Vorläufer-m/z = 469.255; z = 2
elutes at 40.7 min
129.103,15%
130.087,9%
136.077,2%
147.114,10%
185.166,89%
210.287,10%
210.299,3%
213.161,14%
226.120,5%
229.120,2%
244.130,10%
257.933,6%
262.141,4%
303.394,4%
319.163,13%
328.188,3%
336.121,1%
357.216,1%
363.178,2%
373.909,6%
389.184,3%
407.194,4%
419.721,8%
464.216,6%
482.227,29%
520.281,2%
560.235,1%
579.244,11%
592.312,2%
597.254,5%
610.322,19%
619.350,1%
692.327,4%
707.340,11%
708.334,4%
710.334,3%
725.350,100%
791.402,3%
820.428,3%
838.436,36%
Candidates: {"VIDKYGDK": "high"}
Mods: none; Chemical formula: C42H68N10O14; Explained intensity: 86%; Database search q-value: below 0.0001; Source protein: BcDNA.GH08312 (Sap-r, Q9Y125); Organism: Drosophila melanogaster; Observed mass: 936.495 Da; Order taken from the database: none
Annotation: y1-H2O 129.103; y1-NH3 130.087; immonium Y 136.077; y1 147.114; a2 185.166; b2 213.161; internal ID 229.120; y2-H2O 244.130; y2 262.141; y3 319.163; b3 328.188; internal YGD 336.121; internal IDK 357.216; y6++ 363.178; internal DKY 407.194; y7++ 419.721; y4-H2O 464.216; y4 482.227; internal IDKY 520.281; y5-H2O 592.312; y5 610.322; b5 619.350; y6-H2O 707.340; y6 725.350; b7 791.402; y7-H2O 820.428; y7 838.436

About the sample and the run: Taxonomy: Drosophila melanogaster. Protease used: trypsin. Fragmentation type: HCD.